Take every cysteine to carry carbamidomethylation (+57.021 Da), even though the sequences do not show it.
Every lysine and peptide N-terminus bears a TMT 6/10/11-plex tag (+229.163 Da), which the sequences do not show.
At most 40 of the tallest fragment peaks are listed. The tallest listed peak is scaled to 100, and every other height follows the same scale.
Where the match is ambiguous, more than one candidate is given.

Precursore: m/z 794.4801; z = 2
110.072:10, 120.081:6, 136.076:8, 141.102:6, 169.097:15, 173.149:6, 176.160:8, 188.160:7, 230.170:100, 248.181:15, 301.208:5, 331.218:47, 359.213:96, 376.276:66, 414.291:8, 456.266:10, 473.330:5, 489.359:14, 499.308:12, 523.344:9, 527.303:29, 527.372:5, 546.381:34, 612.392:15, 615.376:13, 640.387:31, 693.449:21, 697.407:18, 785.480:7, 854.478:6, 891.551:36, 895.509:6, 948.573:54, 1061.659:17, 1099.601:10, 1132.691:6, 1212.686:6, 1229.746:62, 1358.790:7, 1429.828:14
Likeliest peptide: EPALGPTFGIK
Probability correct: 99%
Intensity explained: 87%
Cleavages seen: 9 of 10
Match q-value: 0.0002
Taxon: Staphylococcus aureus
Neutral mass: 1586.946 Da
Peak assignments:
* 120.08 = immonium F
* 141.10 = int PA-CO
* 169.10 = int PA
* 230.17 = intact tag
* 331.22 = a1
* 359.21 = b1
* 376.28 = y1
* 456.27 = b2
* 489.36 = y2
* 499.31 = a3
* 527.30 = b3
* 546.38 = y3
* 612.39 = a4
* 615.38 = y10^2
* 640.39 = b4
* 693.45 = y4
* 697.41 = b5
* 785.48 = p-H2O^2
* 891.55 = y6
* 895.51 = b7
* 948.57 = y7
* 1061.66 = y8
* 1099.60 = b9
* 1132.69 = y9
* 1212.69 = b10
* 1229.75 = y10

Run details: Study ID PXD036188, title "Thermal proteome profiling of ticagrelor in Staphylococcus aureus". Sample: Staphylococcus aureus. Experimental condition: tmt mix: ticagrelor doses and temperatures (2D thermal proteome profiling). For digestion, trypsin was used. Source instrument: Q Exactive.